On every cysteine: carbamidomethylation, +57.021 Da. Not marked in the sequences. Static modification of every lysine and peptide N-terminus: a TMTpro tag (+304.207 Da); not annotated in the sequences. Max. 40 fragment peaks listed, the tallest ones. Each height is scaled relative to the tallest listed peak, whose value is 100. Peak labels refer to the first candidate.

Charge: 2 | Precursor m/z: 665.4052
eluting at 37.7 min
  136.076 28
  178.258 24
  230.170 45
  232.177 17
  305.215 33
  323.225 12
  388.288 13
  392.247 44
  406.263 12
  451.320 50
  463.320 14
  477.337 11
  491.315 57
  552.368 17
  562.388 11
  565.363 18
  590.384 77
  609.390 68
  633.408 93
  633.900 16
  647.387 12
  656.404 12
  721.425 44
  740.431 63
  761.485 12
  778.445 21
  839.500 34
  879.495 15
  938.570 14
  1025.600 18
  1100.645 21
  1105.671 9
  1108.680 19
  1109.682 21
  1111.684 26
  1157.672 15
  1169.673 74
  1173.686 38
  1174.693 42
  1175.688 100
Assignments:
* 451.32 = y1
* 552.37 = y2
* 609.39 = y3
* 740.43 = y4
* 839.50 = y5
* 938.57 = y6
* 392.25 = b1
* 491.32 = b2
* 590.38 = b3
* 721.43 = b4
* 778.45 = b5
* 879.50 = b6
* 463.32 = a2
* 562.39 = a3
* 656.40 = prec-H2O++
* 305.22 = cleaved tag
ID: SVVMGTK (confidence 99%)
Monoisotopic mass: 1328.7983 Da; Mass error: -1.8 ppm; Intensity explained: 45%; From protein: Perilipin-4 (Plin4, O88492); Neutral mass: 1328.796 Da; Order not shown by the fragments: none

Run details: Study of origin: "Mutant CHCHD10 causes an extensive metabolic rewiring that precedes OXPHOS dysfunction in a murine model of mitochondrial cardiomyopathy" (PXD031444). Sample organism: Mus musculus. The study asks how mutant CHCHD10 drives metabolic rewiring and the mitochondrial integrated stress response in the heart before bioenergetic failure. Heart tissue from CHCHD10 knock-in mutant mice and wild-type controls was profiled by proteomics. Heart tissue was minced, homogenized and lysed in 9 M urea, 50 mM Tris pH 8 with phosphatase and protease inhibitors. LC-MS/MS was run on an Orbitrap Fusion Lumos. Experimental condition: material: heart. Protease used: trypsin. Fragmentation was carried out by HCD, with Orbitrap Fusion Lumos as the instrument.